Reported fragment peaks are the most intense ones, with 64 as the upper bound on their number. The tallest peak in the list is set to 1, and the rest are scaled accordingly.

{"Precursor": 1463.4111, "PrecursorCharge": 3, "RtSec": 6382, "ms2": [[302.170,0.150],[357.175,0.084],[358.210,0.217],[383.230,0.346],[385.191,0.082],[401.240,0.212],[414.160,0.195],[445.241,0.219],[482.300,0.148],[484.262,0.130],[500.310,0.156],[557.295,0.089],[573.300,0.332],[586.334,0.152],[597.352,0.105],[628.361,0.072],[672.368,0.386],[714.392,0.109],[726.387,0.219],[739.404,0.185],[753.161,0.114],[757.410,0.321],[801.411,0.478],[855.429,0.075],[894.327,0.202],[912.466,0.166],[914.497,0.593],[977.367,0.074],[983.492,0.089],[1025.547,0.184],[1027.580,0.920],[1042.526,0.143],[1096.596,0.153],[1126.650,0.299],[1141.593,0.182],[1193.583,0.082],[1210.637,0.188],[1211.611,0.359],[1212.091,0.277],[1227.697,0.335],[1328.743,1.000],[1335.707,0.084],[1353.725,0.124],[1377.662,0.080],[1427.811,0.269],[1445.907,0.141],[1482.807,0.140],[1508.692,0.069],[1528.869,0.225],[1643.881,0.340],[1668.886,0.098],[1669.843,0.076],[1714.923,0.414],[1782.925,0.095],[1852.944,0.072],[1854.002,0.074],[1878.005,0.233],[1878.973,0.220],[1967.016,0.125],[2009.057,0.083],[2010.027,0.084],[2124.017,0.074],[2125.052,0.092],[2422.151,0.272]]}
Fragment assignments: 358.210 -> y(3) +NPK, 445.241 -> y(4) +S, 573.300 -> y(5) +Q, 672.368 -> y(6) +V, 801.411 -> y(7) +E, 914.497 -> y(8) +L, 1027.580 -> y(9) +I, 1126.650 -> y(10) +V, 1227.697 -> y(11) +T, 1328.743 -> y(12) +T, 1427.811 -> y(13) +V, 1528.869 -> y(14) +T, 1643.881 -> y(15) +D, 1714.923 -> y(16) +A, 1878.005 -> y(17) +Y, 2009.057 -> y(18) +M, 2422.151 -> y(22), 1211.611 -> y(22)^2, 302.170 -> b(3) +SIT, 401.240 -> b(4) +V, 500.310 -> b(5) +V, 628.361 -> b(6) +Q, 757.410 -> b(7) +E, 1042.526 -> b(10) +PGM, 1141.593 -> b(11) +V, 1353.725 -> b(13) +VL, 1482.807 -> b(14) +E, 1668.886 -> b(15) +W, 1967.016 -> b(18) +LAN, 383.230 -> b(4)-18, 482.300 -> b(5)-18, 739.404 -> b(7)-18, 357.175 -> int(VQE), 385.191 -> int(PGMV), 414.160 -> int(PSND), 484.262 -> int(PGMVV)
Shortlist:
#1 SITVVQEPGMVVLEWLANPSNDMYADTVTTVILEVQSNPK: 99%
Modified residues: none
Formula: C194H311N47O64S2
Calculated monoisotopic mass: 4387.1967 Da
Error: +3.4 ppm
Bond coverage: 27 of 39
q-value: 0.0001
Protein match: Cleavage and polyadenylation specificity factor subunit 3 (Cpsf3, Q9QXK7)
Location: 553-592
Measured neutral mass: 4387.211 Da

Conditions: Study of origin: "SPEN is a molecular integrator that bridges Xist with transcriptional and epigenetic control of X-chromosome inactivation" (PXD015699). Sample species: Mus musculus. Recorded for this sample: material: nuclear extract; extract: GFP-trap immunoprecipitate. Digestion enzyme: trypsin. Which instrument and fragmentation? Q Exactive HF-X and HCD.